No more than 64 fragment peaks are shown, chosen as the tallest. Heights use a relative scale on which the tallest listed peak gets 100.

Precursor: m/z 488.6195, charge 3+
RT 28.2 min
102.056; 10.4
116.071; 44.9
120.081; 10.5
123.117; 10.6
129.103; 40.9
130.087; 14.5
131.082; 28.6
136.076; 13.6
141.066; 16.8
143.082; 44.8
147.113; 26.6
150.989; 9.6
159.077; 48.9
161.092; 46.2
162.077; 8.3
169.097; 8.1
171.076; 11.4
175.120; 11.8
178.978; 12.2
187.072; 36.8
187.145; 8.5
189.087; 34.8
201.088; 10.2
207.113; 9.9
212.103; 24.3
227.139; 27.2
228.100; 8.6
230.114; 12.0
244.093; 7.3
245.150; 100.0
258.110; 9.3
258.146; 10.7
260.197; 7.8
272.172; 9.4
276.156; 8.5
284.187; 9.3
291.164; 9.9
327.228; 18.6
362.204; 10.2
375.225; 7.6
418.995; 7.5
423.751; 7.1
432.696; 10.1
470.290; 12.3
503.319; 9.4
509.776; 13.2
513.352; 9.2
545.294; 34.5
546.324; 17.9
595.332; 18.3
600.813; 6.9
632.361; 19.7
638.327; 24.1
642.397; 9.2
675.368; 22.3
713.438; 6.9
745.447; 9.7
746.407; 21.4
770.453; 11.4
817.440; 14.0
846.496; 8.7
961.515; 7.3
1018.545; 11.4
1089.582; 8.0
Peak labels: 175.120: y1 +R; 272.172: y2 +P; 513.352: y4 +LK; 642.397: y5 +E; 713.438: y6 +A; 770.453: y7 +G; 595.332: b6; 120.081: b2-NH3^2+; 102.056: imm E
Likeliest peptide: VRPGANVGAELKPR
Confidence: 90%
Chemical formula: C63H110N22O18; Precursor mass error: -0.1 ppm; Bonds covered: 7 of 13; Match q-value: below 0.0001; Protein: TPX2 C-terminal domain-containing protein (Esi_0438_0011, D7G172); Organism: Ectocarpus siliculosus
Likely co-fragmented peptide: STGEAGDTIEKVEK (3+, m/z 488.58): 147.113: y1; 189.087: b2; 276.156: y2; 375.225: y3; 503.319: y4; 632.361: y5; 745.447: y6; 846.496: y7; 1018.545: y9; 1089.582: y10

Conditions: In terms of species, the sample is from Ectocarpus siliculosus. Conditions of this sample: strain: Ec32; material: histones from isolated nuclei; extract: acid-extracted histones, SDS-PAGE gel band, protease digest. Enzyme: trypsin. Spectra were recorded on Q Exactive HF-X using HCD fragmentation.